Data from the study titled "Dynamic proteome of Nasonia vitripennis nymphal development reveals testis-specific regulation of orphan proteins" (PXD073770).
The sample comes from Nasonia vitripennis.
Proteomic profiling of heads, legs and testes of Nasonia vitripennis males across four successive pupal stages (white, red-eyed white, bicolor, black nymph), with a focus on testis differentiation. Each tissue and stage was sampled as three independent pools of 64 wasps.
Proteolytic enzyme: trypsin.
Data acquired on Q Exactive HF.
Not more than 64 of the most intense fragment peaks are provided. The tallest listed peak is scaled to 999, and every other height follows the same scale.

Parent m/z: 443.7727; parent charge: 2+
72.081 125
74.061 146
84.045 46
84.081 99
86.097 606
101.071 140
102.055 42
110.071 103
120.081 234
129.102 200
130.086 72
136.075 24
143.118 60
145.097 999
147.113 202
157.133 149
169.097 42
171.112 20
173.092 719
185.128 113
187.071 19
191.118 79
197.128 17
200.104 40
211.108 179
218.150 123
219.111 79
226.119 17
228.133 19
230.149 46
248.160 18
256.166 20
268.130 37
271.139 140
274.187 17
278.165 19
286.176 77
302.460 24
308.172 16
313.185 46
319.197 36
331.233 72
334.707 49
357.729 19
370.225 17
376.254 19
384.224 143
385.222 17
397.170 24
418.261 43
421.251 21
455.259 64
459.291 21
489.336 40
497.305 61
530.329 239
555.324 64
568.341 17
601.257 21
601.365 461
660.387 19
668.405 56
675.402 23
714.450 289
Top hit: TALAAQIAK
Confidence in the match: 99%
Modifications: none
Elemental formula: C39H71N11O12
Precursor mass error: +2.8 ppm
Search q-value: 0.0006
Residues the ladder does not order: T1-A2
Assigned peaks: 145.097 a2+, 173.092 b2+, 86.097 imm. L/I, 601.365 y6+, 714.450 y7+, 530.329 y5+, 147.113 y1+, 129.102 y1-H2O+, 157.133 int. AL-CO, 74.061 a1+, 384.224 int. LAAQ, 101.071 imm. Q, 271.139 int. AAQ, 218.150 y2+, 185.128 int. AL, 84.081 imm. K-NH3, 286.176 b3+, 331.233 y3+, 130.086 y1-NH3+, 313.185 int. AQI, 84.045 imm. Q-NH3, 230.149 y4++, 200.104 int. AQ, 459.291 y4+, 256.166 int. ALA, 357.729 y7++